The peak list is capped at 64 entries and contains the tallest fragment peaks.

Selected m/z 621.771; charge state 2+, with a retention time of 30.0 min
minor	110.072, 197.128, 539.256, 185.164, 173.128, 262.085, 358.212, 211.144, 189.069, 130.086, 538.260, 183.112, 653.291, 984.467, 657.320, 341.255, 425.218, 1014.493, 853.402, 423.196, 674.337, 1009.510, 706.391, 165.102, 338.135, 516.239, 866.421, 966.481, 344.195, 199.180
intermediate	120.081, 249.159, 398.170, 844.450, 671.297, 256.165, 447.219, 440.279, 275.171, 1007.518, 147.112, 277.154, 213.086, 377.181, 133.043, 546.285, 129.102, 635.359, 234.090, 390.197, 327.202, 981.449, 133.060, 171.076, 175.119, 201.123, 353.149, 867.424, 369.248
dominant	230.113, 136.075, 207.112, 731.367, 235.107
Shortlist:
#1 C[Carbamidomethyl]TDC[Carbamidomethyl]APLFMK, good
Chemical formula: C52H83N13O16S3
Calculated mass: 1241.5243 Da
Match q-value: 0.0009
Neutral mass: 1241.527 Da
Peak labels:
147.112 → y1
425.218 → y3
635.359 → y5
706.391 → y6
866.421 → y7
981.449 → y8
262.085 → b2
129.102 → y1-H2O
130.086 → y1-NH3
133.043 → a1
234.090 → a2
120.081 → imm. F

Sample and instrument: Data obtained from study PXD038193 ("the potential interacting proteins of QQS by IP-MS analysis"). The sample under study is from Arabidopsis thaliana. The sample: material: anthers; time: flower stage 12-15; genotype: QQS overexpression (35S:QQS-Flag); extract: anti-FLAG immunoprecipitation. The peptides result from digestion with trypsin. Instrument: LTQ, HCD.